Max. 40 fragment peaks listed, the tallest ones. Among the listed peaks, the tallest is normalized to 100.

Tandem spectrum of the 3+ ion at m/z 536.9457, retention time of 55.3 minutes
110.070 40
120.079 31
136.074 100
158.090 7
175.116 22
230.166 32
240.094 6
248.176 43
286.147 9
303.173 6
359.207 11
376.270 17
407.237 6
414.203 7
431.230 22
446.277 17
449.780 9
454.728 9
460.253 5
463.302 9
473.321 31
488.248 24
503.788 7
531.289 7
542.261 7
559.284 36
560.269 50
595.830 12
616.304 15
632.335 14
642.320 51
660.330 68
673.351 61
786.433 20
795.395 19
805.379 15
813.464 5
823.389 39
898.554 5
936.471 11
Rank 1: (+229.16)-EEATYLLEQQR (99%)
Modified residues: a TMT 6/10/11-plex tag on the N-terminus
Matched intensity: 71%
Cleavages seen: 10 of 10
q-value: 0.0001
Protein: Kinesin-like protein KIF1A (Kif1a, P33173)
Organism: Mus musculus
Precursor neutral mass: 1607.815 Da
Order taken from the database: none
Fragment annotation:
- imm. Y, 136.074
- b4, 660.330
- y5, 673.351
- b4-H2O, 642.320
- y4, 560.269
- b5, 823.389
- b3, 559.284
- whole tag, 230.166
- b2, 488.248
- y1, 175.116
- y3, 431.230
- y6, 786.433
- a5, 795.395
- b5-H2O, 805.379
- a4, 632.335
- b6, 936.471
- b1, 359.207
- y2-NH3, 286.147
- a3, 531.289
- y4-H2O, 542.261
- y3-NH3, 414.203
- y1-NH3, 158.090
- y2, 303.173
- a2, 460.253

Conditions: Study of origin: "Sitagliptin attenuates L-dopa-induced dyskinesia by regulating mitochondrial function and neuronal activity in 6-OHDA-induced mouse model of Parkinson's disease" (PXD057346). In terms of species, the sample is from Mus musculus. Sample conditions: run type: fraction series; material: striatum; mixed conditions: vehicle + L-dopa and sitagliptin + L-dopa; fraction: fraction 01. Protease for the digest: trypsin. Instrument used: Orbitrap Exploris 240. Fragmentation used: HCD.